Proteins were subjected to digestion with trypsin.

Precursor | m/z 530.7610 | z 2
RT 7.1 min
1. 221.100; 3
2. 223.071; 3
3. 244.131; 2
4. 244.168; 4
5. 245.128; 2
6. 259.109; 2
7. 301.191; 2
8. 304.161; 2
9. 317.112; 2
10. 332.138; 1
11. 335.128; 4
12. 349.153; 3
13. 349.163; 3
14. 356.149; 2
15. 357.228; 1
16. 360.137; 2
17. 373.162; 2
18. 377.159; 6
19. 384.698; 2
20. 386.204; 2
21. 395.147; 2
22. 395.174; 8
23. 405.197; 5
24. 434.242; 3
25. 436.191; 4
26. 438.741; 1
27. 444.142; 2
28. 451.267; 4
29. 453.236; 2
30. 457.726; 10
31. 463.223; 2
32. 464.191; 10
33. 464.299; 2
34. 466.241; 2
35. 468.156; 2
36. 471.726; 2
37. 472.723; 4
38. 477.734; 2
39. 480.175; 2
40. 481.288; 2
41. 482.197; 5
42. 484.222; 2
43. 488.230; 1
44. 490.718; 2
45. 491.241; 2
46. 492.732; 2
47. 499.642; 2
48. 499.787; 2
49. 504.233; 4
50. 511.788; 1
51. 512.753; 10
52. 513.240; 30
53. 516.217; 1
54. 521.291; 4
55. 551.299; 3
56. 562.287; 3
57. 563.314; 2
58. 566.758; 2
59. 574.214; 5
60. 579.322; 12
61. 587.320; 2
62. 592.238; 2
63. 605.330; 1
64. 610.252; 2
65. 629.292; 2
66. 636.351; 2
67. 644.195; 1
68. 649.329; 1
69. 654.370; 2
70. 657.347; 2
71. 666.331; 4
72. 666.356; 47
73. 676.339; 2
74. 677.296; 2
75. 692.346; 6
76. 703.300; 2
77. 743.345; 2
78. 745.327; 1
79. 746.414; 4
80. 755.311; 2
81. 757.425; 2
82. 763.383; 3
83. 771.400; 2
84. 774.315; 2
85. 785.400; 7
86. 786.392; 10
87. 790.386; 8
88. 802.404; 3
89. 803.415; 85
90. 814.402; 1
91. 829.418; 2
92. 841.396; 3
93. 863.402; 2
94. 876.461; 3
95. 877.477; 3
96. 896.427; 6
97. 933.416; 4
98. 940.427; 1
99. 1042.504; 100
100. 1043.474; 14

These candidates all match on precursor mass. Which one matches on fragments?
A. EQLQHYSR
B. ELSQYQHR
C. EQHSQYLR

C
The number of matched b and y ions is 2 for A, 1 for B and 8 for C.

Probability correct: 99%
Assigned peaks: 377.16 [b3-H2O] | 395.17 [b3] | 434.24 [y3-NH3] | 451.27 [y3] | 457.73 [y7-NH3^2] | 464.19 [b4-H2O] | 466.24 [y7^2] | 482.20 [b4] | 516.22 [int. HSQY] | 579.32 [y4] | 592.24 [b5-H2O] | 610.25 [b5] | 649.33 [y5-NH3] | 666.36 [y5] | 755.31 [b6-H2O] | 785.40 [y6-H2O] | 786.39 [y6-NH3] | 803.42 [y6]